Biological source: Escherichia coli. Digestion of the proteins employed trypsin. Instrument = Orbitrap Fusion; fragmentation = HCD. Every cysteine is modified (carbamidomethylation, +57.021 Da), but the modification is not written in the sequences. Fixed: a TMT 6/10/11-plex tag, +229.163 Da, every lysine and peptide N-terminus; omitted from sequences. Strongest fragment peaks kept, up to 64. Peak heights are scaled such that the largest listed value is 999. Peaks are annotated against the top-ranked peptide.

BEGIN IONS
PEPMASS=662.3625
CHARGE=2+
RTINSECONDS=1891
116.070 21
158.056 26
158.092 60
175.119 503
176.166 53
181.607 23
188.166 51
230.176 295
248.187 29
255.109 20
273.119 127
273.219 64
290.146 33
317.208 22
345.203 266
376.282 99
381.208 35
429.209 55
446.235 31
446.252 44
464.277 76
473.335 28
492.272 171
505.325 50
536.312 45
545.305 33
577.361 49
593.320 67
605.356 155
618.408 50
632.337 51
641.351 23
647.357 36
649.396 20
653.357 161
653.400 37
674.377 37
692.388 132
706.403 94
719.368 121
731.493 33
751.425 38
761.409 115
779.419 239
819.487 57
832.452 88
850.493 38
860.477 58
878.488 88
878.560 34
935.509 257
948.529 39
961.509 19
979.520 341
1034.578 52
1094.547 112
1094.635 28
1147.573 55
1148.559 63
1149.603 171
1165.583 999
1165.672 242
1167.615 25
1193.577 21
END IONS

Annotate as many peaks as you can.
175.119 [y1], 290.146 [y2], 446.235 [y4], 545.305 [y5], 632.337 [y6], 719.368 [y7], 832.452 [y8], 979.520 [y9], 345.203 [b1], 492.272 [b2], 605.356 [b3], 692.388 [b4], 779.419 [b5], 878.488 [b6], 935.509 [b7], 1034.578 [b8], 1149.603 [b9], 158.092 [y1-NH3], 273.119 [y2-NH3], 429.209 [y4-NH3], 961.509 [y9-H2O], 674.377 [b4-H2O], 761.409 [b5-H2O], 860.477 [b6-H2O], 317.208 [a1], 464.277 [a2], 577.361 [a3], 751.425 [a5], 850.493 [a6], 653.357 [parent-H2O 2+]

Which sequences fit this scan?
DFLSSVGVDR
Match confidence: confident
Lower-ranked matches: nothing close

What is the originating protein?
Ribose-phosphate pyrophosphokinase (prs, P0A719), residues 115 to 124.

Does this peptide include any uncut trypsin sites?
No missed sites.

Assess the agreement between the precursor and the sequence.
Using the theoretical m/z of 662.3589, one obtains an error of +5.4 ppm.

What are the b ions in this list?
b1, b2, b3, b4, b5, b6, b7, b8 and b9.